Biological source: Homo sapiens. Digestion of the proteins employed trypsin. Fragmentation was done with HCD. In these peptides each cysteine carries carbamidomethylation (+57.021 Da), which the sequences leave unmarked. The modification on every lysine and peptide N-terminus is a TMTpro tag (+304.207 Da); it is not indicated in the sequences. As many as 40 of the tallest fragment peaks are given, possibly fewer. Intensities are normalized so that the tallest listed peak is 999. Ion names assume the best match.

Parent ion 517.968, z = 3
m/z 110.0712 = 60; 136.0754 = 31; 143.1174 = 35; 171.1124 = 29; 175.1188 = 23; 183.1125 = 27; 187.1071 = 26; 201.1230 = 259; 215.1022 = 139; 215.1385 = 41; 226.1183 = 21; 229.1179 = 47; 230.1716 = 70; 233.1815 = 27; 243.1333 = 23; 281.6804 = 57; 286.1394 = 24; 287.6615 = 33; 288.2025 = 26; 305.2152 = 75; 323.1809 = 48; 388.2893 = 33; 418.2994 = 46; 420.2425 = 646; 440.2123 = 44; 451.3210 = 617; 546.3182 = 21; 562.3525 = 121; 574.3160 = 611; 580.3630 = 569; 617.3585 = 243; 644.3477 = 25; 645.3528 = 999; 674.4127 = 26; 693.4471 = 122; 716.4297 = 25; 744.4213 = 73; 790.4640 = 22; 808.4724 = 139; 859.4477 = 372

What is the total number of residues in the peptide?
Number of residues: 9.

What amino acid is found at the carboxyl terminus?
That is lysine (K).

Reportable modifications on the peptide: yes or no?
No modifications to list.

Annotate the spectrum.
451.3210 -> y1; 580.3630 -> y2; 693.4471 -> y3; 808.4724 -> y4; 420.2425 -> b1; 574.3160 -> b3; 645.3528 -> b4; 744.4213 -> b5; 859.4477 -> b6; 562.3525 -> y2-H2O; 281.6804 -> y2-H2O 2+; 790.4640 -> y4-H2O; 546.3182 -> a3; 617.3585 -> a4; 716.4297 -> a5; 143.1174 -> internal AV-CO; 171.1124 -> internal AV; 187.1071 -> internal VD-CO; 201.1230 -> internal DL-CO; 215.1022 -> internal VD; 215.1385 -> internal LE-CO; 226.1183 -> internal PGA; 229.1179 -> internal DL; 243.1333 -> internal LE; 286.1394 -> internal AVD; 440.2123 -> internal PGAVD; 305.2152 -> tag ion

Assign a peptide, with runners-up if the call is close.
DPGAVDLEK
Match probability: 99%
Competing matches: n/a

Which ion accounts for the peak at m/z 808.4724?
Peak at m/z 808.4724, assigned y4: the last 4 residues (DLEK), charge 1+.

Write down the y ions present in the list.
y1, y2, y3 and y4.

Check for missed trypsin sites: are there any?
Missed cleavages: none.

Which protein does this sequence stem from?
MIF4G domain-containing protein (MIF4GD, A9UHW6), residues 28 to 36.